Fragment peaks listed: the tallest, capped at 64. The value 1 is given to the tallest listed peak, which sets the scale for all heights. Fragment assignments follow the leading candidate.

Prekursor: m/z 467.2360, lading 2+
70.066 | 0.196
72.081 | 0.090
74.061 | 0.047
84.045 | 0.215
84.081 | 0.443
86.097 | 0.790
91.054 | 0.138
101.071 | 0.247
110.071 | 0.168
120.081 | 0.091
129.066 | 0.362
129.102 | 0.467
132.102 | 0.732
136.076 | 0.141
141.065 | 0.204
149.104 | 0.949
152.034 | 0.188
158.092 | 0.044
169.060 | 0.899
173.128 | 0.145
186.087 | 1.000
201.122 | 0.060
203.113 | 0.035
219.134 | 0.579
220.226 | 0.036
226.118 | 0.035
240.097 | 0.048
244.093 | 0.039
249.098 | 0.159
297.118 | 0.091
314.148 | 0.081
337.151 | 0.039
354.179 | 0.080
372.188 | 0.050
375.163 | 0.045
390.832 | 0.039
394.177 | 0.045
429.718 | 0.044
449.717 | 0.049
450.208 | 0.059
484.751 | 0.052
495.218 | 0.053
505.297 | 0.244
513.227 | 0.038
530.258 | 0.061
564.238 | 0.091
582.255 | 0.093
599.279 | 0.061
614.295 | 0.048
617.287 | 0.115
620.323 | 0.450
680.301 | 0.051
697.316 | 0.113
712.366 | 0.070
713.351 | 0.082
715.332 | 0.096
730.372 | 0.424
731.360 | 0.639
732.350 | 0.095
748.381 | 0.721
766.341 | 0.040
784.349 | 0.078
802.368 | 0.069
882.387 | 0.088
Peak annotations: {"b2": 186.09, "b2-NH3": 169.06, "immonium L/I": 86.10, "y1": 132.10, "y7": 748.38, "y7-NH3": 731.36, "y2": 219.13, "y6": 620.32, "immonium K-NH3": 84.08, "y7-H2O": 730.37, "immonium Q": 101.07, "y5": 505.30, "immonium Q-NH3": 84.05, "b7": 715.33, "b3-NH3": 297.12, "b3": 314.15, "b8-H2O": 784.35, "b8": 802.37, "y2-H2O": 201.12, "internal QDK": 372.19, "b6": 614.30, "immonium T": 74.06, "y8-H2O++": 429.72, "a2": 158.09, "internal QD": 244.09}
ID: GQQDKGTSL
Certainty: confident
Modifications: none
Monoisotopic mass: 932.4563 Da
Precursor mass error: +1.2 ppm
Intensity explained: 62%
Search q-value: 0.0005
Source protein: Protein PRR14L (PRR14L, Q5THK1)
Taxon: Homo sapiens
Precursor neutral mass: 932.457 Da

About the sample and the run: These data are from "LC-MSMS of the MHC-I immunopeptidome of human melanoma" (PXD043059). Source species: Homo sapiens. Experimental condition: extract: MHC class I immunoprecipitated peptides. These peptides were analyzed without prior protease digestion. Instrument of acquisition: orbitrap.